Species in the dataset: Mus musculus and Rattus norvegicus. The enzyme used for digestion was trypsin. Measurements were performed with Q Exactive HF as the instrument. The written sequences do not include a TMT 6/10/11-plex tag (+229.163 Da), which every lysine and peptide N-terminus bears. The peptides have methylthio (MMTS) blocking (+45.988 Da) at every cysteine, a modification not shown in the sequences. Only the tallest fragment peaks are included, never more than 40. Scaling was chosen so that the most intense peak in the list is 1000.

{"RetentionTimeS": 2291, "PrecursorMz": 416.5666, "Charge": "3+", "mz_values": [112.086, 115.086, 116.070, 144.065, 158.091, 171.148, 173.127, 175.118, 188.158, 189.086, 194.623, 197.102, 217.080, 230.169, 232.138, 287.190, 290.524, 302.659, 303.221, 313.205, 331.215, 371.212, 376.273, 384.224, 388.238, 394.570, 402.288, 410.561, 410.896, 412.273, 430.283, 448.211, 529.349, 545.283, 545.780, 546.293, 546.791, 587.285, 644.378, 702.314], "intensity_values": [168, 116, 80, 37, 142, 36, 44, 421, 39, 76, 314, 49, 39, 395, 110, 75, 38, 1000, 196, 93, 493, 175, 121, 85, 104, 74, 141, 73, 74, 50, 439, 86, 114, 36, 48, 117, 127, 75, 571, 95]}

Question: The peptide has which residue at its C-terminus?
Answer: Arginine, i.e. R.

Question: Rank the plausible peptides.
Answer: {"TVVDSEGRR": "95%"}

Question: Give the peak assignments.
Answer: 112.086 [R-NH3 immonium], 158.091 [y1-NH3], 175.118 [y1], 189.086 [int SE-CO], 194.623 [y3²⁺], 217.080 [int SE], 230.169 [cleaved tag], 302.659 [y5²⁺], 303.221 [a1], 313.205 [y2-H2O], 331.215 [b1], 371.212 [y3-NH3], 388.238 [y3], 402.288 [a2], 410.561 [precursor-H2O³⁺], 410.896 [precursor-H2O³⁺ M+1], 412.273 [b2-H2O], 430.283 [b2], 529.349 [b3], 587.285 [y5-NH3], 644.378 [b4], 702.314 [y6-NH3]

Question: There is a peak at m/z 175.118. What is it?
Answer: m/z 175.118 is assigned as y1, that is, the last residue (R), charge 1+.